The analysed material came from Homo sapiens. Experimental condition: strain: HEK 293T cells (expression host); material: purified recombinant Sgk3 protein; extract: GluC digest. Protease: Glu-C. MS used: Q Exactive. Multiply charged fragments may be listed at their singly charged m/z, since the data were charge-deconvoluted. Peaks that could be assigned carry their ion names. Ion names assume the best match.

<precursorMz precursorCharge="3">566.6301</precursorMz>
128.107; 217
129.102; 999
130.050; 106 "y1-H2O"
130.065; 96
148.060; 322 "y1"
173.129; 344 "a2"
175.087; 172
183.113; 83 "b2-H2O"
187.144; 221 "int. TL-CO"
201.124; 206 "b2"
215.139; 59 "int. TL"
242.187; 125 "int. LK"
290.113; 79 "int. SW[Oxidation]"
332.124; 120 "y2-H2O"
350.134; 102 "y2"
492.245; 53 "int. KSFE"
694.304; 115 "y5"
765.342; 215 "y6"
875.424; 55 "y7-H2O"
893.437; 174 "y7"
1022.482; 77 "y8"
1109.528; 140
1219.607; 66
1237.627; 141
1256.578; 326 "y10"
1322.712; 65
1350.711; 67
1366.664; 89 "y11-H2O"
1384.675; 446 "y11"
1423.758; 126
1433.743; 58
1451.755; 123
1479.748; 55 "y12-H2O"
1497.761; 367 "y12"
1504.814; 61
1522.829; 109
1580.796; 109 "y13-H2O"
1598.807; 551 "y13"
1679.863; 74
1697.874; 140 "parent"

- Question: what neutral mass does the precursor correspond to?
  By the relation M = (m/z − 1.00728) × 3, M is 1696.868 Da.

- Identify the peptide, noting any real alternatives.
  VTLKSFEKAKESW[Oxidation]E
Assignment confidence: fairly confident, 90%

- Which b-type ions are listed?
  b2.

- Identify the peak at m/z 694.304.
  The signal at m/z 694.304 corresponds to y5, namely the last 5 residues (KESWE), charge 1+.